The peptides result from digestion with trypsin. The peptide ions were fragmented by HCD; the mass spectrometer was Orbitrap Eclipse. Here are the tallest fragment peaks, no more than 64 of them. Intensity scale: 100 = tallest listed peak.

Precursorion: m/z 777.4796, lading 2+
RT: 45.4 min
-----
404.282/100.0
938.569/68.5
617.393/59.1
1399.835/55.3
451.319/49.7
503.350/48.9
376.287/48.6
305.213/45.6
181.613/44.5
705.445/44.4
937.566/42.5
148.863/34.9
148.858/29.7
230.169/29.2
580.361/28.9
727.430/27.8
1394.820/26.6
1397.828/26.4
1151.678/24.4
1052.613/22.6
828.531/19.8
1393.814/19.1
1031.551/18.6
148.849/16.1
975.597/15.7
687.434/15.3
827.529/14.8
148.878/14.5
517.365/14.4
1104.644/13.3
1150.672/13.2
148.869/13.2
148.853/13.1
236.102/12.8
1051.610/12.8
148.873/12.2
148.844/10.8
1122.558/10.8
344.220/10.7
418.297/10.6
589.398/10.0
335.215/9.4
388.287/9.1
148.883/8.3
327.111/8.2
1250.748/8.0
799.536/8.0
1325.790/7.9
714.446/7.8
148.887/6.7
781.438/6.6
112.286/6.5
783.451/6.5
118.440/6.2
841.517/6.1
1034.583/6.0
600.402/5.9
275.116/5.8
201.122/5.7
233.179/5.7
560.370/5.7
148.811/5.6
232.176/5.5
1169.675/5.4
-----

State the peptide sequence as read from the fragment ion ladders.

The precursor is at m/z 777.4796, its charge is 2+, and its neutral mass is 1552.945 Da.

y-ion ladder, read starting at the C-terminus, from H2O plus a proton (19.018):
y1 451.319: +432.301 = K(+304.21)
y2 580.361: +129.042 = E
y3 727.430: +147.069 = F
y5 937.566: +210.136 = perhaps L/I + P (order unknown)
y6 1051.610: +114.044 = N
y7 1150.672: +99.062 = V
What is left from the last y ion to MH+: 403.28 = V with the terminal +304.21

With a proton (1.007) as the starting point, the b ladder from the N-terminus reads:
b1 404.282: +403.275 = V with the terminal +304.21
b2 503.350: +99.068 = V
b3 617.393: +114.043 = N
b4 714.446: +97.053 = P
b5 827.529: +113.083 = L/I
MH+ - H2O - last b ion: 708.41 = residues not identified by this step

So the match is (+304.21)-VVNPLFEK(+304.21), and its mass works out to 1552.947 Da. The masses do not tell L from I, so that choice is not read from the ladders.

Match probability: 99%
Peak labels:
y(1) 451.319
y(2) 580.361
y(3) 727.430
y(5) 937.566
y(6) 1051.610
y(7) 1150.672
b(1) 404.282
b(2) 503.350
b(3) 617.393
b(4) 714.446
b(5) 827.529
y(6)-NH3 1034.583
a(1) 376.287
a(3) 589.398
a(5) 799.536
whole tag 305.213